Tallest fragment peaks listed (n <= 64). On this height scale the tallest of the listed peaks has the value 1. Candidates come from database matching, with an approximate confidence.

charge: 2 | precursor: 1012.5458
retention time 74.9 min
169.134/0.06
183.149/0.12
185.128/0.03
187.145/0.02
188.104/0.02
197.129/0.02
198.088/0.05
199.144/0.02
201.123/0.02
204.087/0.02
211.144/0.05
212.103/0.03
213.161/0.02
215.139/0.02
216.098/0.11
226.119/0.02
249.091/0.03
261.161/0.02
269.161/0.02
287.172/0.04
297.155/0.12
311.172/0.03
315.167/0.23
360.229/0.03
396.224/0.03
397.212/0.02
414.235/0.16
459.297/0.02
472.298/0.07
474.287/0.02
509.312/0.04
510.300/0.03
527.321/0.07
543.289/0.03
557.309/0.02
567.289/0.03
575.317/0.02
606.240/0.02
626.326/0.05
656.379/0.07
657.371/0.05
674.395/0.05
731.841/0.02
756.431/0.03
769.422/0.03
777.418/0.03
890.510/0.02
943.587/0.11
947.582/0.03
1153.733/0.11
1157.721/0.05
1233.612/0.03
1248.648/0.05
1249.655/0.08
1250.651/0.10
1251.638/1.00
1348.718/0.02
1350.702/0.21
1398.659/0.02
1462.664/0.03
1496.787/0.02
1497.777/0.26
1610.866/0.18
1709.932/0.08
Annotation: 185.128 y1+ | 769.422 y6+ | 1251.638 y10+ | 626.326 y10++ | 1350.702 y11+ | 1497.777 y12+ | 1610.866 y13+ | 1709.932 y14+ | 216.098 b2+ | 315.167 b3+ | 414.235 b4+ | 527.321 b5+ | 674.395 b6+ | 198.088 b2-H2O+ | 297.155 b3-H2O+ | 396.224 b4-H2O+ | 397.212 b4-NH3+ | 509.312 b5-H2O+ | 656.379 b6-H2O+ | 756.431 b7-NH3+ | 188.104 a2+ | 287.172 a3+ | 169.134 int VP-CO | 197.129 int VP | 199.144 int VV | 201.123 int TV | 213.161 int VL | 226.119 int PQ | 261.161 int LF | 360.229 int VLF | 459.297 int VVLF
Leading candidate: NTVVLFVPQQEAWVVER[Label:13C(6)15N(4)]
Probability correct: 99%
PTMs: a heavy SILAC label on R17
Molecular formula: C87[13C]6H144N20[15N]4O26
Intensity explained: 69%
Backbone bonds with an ion: 8 of 16
Protein match: Stomatin-like protein 2, mitochondrial (STOML2, Q9UJZ1)
Organism: Homo sapiens
Observed mass: 2023.077 Da

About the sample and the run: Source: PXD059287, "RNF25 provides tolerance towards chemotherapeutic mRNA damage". Organism of origin: Homo sapiens. The study asks how cells tolerate RNA damage caused by the chemotherapeutic nucleoside analogue azacytidine, and identifies RNF25 as a resistance factor and GCN1/GCN2 as mediators of the integrated stress response. Triple-SILAC-labelled HAP1 cells of different genotypes (control AAVS, RNF25, GCN1 or GCN2 knockout) were treated with cytidine or azacytidine for 4 hours. Labels were pooled, and ubiquitylome (diGly) and phosphoproteome enrichments were analysed. Conditions of this sample: strain: HAP1; material: cells; dose: 5 µM; time: 4 hours; extract: diGly (ubiquitin remnant) peptide enrichment. Proteins were proteolysed with trypsin. Spectra from Q Exactive Plus, fragmentation method HCD.